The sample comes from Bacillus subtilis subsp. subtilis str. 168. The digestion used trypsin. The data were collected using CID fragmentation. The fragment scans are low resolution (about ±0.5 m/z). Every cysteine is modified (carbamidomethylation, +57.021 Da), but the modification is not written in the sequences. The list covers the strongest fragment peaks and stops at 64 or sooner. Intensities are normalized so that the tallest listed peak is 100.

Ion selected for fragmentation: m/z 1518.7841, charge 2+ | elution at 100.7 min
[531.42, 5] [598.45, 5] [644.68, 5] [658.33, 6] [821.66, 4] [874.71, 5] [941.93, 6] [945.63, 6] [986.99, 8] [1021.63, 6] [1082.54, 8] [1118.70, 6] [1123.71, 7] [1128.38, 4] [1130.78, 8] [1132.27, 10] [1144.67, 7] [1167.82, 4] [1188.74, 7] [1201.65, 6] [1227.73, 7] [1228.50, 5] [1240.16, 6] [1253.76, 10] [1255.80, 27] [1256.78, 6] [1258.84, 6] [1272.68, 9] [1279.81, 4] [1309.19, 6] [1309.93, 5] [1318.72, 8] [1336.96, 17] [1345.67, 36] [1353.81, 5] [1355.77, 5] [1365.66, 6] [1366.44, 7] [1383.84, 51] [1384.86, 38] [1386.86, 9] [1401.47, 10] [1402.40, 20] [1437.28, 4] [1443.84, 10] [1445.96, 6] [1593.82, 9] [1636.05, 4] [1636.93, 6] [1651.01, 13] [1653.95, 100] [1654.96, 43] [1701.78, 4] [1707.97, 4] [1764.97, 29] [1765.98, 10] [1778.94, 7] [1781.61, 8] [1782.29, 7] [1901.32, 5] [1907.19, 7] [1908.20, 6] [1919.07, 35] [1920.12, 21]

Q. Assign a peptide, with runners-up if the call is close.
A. YALPNSEVMIHQPLGGAQGQATEIEIAAK
Estimated confidence: very high, 99%

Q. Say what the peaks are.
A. 644.68 y6; 945.63 y9 +ATE; 1130.78 y11 +GQ; 1258.84 y12 +Q; 1386.86 y14 +GA; 1443.84 y15 +G; 1653.95 y17 +PL; 1919.07 y19 +HQ; 1345.67 y26²⁺; 1118.70 b10; 1255.80 b11 +H; 1383.84 b12 +Q; 1593.82 b14 +PL; 1651.01 b15 +G; 1707.97 b16 +G; 1778.94 b17 +A; 1907.19 b18 +Q; 1253.76 b24²⁺; 1636.05 y17-H2O; 1636.93 y17-NH3; 1764.97 y18-NH3; 1365.66 b12-H2O; 1227.73 a11; 1355.77 a12; 1256.78 b11 M+1; 1384.86 b12 M+1; 1654.96 y17 M+1; 1765.98 y18-NH3 M+1; 1908.20 b18 M+1; 1920.12 y19 M+1